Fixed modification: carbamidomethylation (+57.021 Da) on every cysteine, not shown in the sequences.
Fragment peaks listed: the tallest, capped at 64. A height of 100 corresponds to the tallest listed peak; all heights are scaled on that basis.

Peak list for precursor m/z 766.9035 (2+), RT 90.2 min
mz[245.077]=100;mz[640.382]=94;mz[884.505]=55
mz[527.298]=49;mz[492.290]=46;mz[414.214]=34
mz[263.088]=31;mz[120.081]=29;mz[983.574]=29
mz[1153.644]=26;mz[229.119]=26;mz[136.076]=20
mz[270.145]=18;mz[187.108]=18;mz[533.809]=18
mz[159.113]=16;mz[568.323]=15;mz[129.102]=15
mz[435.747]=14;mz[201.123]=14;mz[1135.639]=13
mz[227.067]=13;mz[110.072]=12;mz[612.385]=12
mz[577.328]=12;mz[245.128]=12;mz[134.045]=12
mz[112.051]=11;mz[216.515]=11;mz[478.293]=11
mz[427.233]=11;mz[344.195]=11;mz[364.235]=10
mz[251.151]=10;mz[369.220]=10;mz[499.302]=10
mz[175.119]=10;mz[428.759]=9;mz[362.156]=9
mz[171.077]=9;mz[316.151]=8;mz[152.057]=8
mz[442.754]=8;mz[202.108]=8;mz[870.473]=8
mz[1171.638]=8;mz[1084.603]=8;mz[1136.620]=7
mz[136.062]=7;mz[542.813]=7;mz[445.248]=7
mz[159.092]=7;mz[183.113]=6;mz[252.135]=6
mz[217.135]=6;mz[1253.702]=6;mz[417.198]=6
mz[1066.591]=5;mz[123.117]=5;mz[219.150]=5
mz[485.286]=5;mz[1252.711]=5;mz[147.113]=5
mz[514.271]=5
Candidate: YLHLLPFVTSVEN(deam)
Match confidence: 99%
Cleavages seen: 10 of 12; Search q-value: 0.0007; Taxon: Ectocarpus siliculosus; Observed mass: 1531.792 Da
Assigned peaks: 134.045 -> y1, 263.088 -> y2, 362.156 -> y3, 414.214 -> b3, 527.298 -> b4, 640.382 -> b5, 369.220 -> b6^2, 884.505 -> b7, 442.754 -> b7^2, 983.574 -> b8, 492.290 -> b8^2, 542.813 -> b9^2, 245.077 -> y2-H2O, 533.809 -> b9-H2O^2, 1153.644 -> b10-H2O, 577.328 -> b10-H2O^2, 1252.711 -> b11-H2O, 499.302 -> a4, 612.385 -> a5, 159.113 -> internal-SV-CO, 183.113 -> internal-VT-H2O, 187.108 -> internal-SV, 201.123 -> internal-VT, 217.135 -> internal-PF-CO, 229.119 -> internal-VE, 245.128 -> internal-PF, 251.151 -> internal-LH, 316.151 -> internal-SVE, 344.195 -> internal-PFV, 364.235 -> internal-LHL, 417.198 -> internal-TSVE, 445.248 -> internal-PFVT, 110.072 -> Imm-H, 120.081 -> Imm-F, 136.076 -> Imm-Y

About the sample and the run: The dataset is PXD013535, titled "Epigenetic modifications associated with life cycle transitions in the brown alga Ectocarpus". The sample is from Ectocarpus siliculosus. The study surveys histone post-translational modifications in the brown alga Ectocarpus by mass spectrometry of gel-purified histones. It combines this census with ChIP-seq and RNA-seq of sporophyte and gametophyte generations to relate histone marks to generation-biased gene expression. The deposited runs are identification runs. Sample details: strain: Ec32; material: histones from isolated nuclei; extract: acid-extracted histones, SDS-PAGE gel band, protease digest. Protease for the digest: trypsin. Peptides were fragmented with HCD and the spectra were recorded on Q Exactive HF-X.